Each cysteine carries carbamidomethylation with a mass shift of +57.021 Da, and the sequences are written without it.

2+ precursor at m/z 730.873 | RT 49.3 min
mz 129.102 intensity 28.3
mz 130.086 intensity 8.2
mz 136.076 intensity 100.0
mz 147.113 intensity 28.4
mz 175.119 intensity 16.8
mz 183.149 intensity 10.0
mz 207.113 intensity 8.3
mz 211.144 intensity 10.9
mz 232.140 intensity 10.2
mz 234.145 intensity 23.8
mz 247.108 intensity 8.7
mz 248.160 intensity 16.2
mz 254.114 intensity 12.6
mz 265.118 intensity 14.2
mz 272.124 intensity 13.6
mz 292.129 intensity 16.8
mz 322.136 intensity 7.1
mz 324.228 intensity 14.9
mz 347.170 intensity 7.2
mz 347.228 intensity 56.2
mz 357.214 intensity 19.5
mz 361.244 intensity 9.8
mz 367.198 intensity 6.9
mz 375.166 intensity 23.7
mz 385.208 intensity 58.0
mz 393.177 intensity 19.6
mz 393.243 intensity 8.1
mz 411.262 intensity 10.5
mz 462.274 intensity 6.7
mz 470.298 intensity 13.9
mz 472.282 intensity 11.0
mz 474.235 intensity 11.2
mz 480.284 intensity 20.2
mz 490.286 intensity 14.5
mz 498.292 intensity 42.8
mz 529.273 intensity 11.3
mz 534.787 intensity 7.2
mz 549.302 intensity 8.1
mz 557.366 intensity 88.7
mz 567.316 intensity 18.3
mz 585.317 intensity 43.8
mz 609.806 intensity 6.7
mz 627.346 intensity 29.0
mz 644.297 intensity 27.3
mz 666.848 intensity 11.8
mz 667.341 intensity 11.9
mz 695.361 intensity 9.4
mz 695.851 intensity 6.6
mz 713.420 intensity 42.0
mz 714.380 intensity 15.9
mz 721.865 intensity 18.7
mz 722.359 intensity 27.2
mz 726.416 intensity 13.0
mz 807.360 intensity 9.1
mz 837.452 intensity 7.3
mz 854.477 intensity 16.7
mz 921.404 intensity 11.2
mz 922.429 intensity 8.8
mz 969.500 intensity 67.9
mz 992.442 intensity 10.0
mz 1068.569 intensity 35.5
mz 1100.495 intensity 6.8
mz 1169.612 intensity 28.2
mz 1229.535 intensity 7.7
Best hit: AGYTVDQVHELTK, firm, 99%
Mods: none
Formula: C64H101N17O22
Monoisotopic mass: 1459.7307 Da
Cleavages seen: 12 of 12
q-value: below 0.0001
Peak labels: 147.113 -> y1 | 248.160 -> y2 | 361.244 -> y3 | 490.286 -> y4 | 627.346 -> y5 | 726.416 -> y6 | 854.477 -> y7 | 969.500 -> y8 | 1068.569 -> y9 | 534.787 -> y9 2+ | 1169.612 -> y10 | 585.317 -> y10 2+ | 666.848 -> y11 2+ | 695.361 -> y12 2+ | 292.129 -> b3 | 393.177 -> b4 | 1100.495 -> b10 | 129.102 -> y1-H2O | 130.086 -> y1-NH3 | 472.282 -> y4-H2O | 837.452 -> y7-NH3 | 375.166 -> b4-H2O | 474.235 -> b5-H2O | 721.865 -> parent-H2O 2+ | 722.359 -> parent-NH3 2+ | 247.108 -> int(YT-H2O) | 265.118 -> int(YT) | 136.076 -> Imm-Y

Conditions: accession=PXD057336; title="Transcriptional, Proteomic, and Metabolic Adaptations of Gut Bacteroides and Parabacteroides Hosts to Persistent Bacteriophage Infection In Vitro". Proteolytic enzyme: trypsin. Spectra from Orbitrap Exploris 480, fragmentation method HCD.